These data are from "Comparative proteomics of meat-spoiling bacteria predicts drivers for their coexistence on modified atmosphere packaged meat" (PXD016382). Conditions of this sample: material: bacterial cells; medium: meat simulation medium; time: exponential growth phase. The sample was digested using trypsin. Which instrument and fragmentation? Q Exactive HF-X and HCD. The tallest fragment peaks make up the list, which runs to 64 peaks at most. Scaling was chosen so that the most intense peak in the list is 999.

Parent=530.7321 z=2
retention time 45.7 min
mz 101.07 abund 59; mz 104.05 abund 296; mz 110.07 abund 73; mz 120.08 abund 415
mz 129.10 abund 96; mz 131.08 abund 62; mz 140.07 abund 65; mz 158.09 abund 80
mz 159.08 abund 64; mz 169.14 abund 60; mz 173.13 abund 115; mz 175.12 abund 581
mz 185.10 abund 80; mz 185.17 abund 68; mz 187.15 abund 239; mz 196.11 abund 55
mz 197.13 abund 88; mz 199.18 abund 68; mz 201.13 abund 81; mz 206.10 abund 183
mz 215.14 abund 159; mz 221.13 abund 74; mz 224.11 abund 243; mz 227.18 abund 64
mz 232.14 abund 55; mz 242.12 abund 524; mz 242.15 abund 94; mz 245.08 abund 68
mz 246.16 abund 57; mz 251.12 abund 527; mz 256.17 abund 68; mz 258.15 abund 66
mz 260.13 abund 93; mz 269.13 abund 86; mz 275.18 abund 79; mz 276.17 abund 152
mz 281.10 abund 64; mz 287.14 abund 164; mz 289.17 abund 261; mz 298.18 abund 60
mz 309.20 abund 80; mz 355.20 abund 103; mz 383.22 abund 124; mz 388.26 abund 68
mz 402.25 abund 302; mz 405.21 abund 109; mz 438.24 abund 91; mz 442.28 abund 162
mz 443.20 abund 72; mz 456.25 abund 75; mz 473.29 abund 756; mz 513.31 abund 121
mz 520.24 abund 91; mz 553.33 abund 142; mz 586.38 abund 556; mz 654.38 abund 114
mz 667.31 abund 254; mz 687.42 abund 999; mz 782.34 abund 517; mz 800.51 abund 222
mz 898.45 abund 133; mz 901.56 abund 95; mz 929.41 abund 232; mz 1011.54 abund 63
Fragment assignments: y1 +R 175.12, y2 +T 276.17, y3 +E 405.21, y4 +D 520.24, y5 +F 667.31, y6 +D 782.34, y7 +F 929.41, y1-NH3 158.09, a2 251.12, imm(M) 104.05, imm(F) 120.08
Interpretation: MFDFDETR (confidence 99%)
Elemental formula: C46H65N11O16S | Error: +15.5 ppm | Bonds covered: 7 of 7 | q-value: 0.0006 | Protein match: Cell division protein FtsZ (ftsZ, A0A1D2K4K9) | Residues: 1-8 | Measured neutral mass: 1059.450 Da
Probable second peptide in the scan: GTTLTIAIGGR, charge 2, m/z 530.32; its peaks: b2 159.08, y2 232.14, b3 260.13, y3 289.17, y4 402.25, y5 473.29, y6 586.38, y7 687.42, y8 800.51, y9 901.56